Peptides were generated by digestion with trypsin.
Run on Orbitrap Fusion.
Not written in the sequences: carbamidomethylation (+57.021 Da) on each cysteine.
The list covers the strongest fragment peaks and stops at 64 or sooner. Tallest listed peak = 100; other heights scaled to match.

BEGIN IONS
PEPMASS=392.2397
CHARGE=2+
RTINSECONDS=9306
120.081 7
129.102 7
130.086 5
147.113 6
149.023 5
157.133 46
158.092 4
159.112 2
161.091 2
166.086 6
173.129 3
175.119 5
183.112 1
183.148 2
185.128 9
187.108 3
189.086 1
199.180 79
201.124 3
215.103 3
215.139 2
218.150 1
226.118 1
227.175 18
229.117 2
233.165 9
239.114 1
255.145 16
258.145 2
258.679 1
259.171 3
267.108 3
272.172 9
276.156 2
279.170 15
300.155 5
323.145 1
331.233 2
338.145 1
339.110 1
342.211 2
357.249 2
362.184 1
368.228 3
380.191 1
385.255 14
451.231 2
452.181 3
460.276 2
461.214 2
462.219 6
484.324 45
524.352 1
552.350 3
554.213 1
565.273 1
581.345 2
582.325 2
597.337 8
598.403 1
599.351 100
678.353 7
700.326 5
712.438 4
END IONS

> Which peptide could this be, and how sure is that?
ALDVLPR, near certain

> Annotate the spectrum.
157.13 a_2; 158.09 y_1-17; 175.12 y_1; 185.13 b_2; 187.11 int(DV-28); 201.12 int(LD-28); 215.10 int(DV); 229.12 int(LD); 255.15 y_2-17; 272.17 y_2; 300.16 b_3; 368.23 y_3-17; 385.26 y_3; 484.32 y_4; 581.35 y_5-18; 582.33 y_5-17; 599.35 y_5; 712.44 y_6

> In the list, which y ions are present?
y1, y2, y3, y4, y5 and y6.

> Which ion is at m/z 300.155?
The ion at m/z 300.155 is b_3, corresponding to the first 3 residues (ALD), charge 1+.

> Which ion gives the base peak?
The ion y_5 accounts for m/z 599.351: the last 5 residues (DVLPR), charge 1+.

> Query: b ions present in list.
b2 and b3.